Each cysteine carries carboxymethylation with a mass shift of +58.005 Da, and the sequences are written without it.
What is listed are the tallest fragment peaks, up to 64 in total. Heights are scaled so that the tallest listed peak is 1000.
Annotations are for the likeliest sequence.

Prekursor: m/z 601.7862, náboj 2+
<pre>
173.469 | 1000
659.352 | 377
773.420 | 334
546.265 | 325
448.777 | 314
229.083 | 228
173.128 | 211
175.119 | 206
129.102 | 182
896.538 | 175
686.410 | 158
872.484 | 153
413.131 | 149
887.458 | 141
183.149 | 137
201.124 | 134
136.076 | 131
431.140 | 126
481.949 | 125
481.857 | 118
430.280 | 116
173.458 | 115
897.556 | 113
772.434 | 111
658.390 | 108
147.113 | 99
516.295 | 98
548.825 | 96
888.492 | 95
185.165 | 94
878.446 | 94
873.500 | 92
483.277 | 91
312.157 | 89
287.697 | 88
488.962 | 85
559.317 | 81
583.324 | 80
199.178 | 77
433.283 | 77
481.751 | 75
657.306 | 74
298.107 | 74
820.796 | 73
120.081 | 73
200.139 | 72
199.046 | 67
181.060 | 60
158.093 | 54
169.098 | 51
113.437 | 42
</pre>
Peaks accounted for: y1 at 175.12, y4 at 546.27, y5 at 659.35, y6 at 772.43, y7 at 887.46, b2 at 229.08, b4 at 431.14, b6 at 657.31, y1-NH3 at 158.09, b3-H2O at 298.11, b4-H2O at 413.13
Candidate: [Formyl]-EASDLLEQNR - 0.85
Modifications: formylation on the N-terminus
Theoretical neutral mass: 1201.5575 Da
Precursor error: +0.3 ppm
Backbone bonds with an ion: 6 of 9
Taxon: Homo sapiens
Stretches of unproven order: E1-A2, E7-N9

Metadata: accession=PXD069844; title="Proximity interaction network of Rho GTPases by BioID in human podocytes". Sampled organism(s): Homo sapiens. The sample: material: immortalized podocytes, streptavidin pulldown. The peptides come from proteins digested with trypsin. Data were collected on Orbitrap Fusion.